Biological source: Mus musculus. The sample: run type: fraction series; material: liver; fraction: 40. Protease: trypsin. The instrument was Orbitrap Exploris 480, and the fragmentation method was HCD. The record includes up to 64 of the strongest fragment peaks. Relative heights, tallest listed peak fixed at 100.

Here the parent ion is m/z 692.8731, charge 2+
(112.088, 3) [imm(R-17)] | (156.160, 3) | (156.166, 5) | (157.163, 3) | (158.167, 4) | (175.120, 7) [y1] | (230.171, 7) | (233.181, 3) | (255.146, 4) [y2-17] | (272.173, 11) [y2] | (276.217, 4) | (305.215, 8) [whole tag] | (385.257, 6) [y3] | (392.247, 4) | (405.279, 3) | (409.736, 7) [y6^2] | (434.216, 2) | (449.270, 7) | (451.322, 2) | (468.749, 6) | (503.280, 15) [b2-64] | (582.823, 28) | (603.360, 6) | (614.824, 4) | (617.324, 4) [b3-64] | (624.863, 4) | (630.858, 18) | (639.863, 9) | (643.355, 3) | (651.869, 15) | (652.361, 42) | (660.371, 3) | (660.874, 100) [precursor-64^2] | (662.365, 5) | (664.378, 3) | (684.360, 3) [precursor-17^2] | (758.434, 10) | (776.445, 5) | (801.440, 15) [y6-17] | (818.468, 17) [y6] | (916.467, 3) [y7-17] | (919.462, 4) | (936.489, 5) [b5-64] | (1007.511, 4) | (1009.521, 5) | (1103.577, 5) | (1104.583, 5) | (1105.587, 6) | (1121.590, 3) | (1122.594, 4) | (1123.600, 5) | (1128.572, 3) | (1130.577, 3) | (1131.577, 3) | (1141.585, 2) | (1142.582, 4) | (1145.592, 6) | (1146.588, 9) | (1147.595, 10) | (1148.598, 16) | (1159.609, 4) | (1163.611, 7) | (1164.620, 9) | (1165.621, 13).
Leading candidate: [+304.2071]-M[+15.9949]DNYRIPR [90%]
Mods: a TMTpro tag on the N-terminus and oxidation on M1
Molecular formula: C53[13C]7H98N16[15N]2O17S
Calculated monoisotopic mass: 1383.7254 Da
Bond coverage: 4 of 7
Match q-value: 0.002
Precursor neutral mass: 1383.732 Da
Order not fixed by the main ion series: M1-D2, N3-R5